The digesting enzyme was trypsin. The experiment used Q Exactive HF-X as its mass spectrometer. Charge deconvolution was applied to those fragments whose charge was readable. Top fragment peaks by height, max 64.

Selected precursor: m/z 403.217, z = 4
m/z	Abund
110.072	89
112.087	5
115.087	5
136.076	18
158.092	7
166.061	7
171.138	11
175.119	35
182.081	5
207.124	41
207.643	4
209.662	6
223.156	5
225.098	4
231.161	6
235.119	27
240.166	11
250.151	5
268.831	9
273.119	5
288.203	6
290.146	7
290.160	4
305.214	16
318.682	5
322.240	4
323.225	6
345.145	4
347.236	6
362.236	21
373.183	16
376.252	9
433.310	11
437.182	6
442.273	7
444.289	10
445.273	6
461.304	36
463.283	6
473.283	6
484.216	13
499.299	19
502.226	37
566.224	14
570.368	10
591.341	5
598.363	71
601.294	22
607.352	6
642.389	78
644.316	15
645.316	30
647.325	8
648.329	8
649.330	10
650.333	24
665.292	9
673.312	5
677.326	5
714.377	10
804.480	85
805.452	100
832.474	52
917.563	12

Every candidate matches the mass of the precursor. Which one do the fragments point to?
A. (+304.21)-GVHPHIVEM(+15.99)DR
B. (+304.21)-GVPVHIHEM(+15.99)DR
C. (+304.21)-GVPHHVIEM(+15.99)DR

Select A ((+304.21)-GVHPHIVEM(+15.99)DR).

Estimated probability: 99%
Peak labels: {"110.072": "immonium H", "112.087": "immonium R-NH3", "158.092": "y1-NH3", "175.119": "y1", "273.119": "y2-NH3", "290.146": "y2", "305.214": "intact tag", "362.236": "b1", "373.183": "y3-CH4SO", "433.310": "a2", "437.182": "y3", "461.304": "b2", "473.283": "b6++", "502.226": "y4-CH4SO", "566.224": "y4", "570.368": "a3", "598.363": "b3", "601.294": "y5-CH4SO", "665.292": "y5", "714.377": "y6-CH4SO", "804.480": "a5", "832.474": "b5"}